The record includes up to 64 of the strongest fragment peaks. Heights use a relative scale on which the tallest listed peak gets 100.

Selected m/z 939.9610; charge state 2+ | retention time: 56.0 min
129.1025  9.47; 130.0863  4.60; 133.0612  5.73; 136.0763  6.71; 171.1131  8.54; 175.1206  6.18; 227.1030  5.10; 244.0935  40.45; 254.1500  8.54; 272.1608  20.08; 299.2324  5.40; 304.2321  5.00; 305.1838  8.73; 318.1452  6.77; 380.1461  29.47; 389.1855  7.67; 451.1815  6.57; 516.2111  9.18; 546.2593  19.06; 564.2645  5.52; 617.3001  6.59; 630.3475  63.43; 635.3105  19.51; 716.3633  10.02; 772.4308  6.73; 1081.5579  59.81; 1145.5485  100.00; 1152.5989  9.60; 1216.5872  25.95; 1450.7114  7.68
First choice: VATYDLAPEM[+15.9949]AAPEVSAK (0.90)
PTMs: oxidation on M10
Monoisotopic mass: 1877.9081 Da
Error: -0.3 ppm
Intensity explained: 74%
Bond coverage: 7 of 17
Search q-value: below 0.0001
From protein: 2,3-bisphosphoglycerate-independent phosphoglycerate mutase (gpmI, A1B4Z9)
Residues: 359-376
Fragment assignments: 129.1025 y1-18, 130.0863 y1-17, 136.0763 Imm-Y, 171.1131 b2, 227.1030 int(PE), 254.1500 b3-18, 272.1608 b3, 305.1838 y3, 380.1461 int(TYD), 451.1815 int(ATYD), 516.2111 int(PEM[+15.9949]AA), 630.3475 y6, 716.3633 b7-18, 772.4308 y8, 1081.5579 y11-64, 1145.5485 y11, 1152.5989 y12-64, 1216.5872 y12

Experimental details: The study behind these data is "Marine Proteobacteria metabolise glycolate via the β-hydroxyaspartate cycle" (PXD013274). organism=Paracoccus denitrificans PD1222. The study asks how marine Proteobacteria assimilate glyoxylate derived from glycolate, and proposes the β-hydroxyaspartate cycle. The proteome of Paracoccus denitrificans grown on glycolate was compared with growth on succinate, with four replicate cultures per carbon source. Mid-exponential cells in minimal medium with succinate or glycolate; SDS lysis with heat and sonication, TCEP reduction, iodoacetamide alkylation, SP3 cleanup, trypsin digestion, C18 desalting; LC-MS/MS on Q Exactive. Sample details: strain: PD1222; material: cells; time: mid-exponential phase; extract: SDS lysate, tryptic peptides (SP3). Proteins were digested with trypsin. Run on Q Exactive.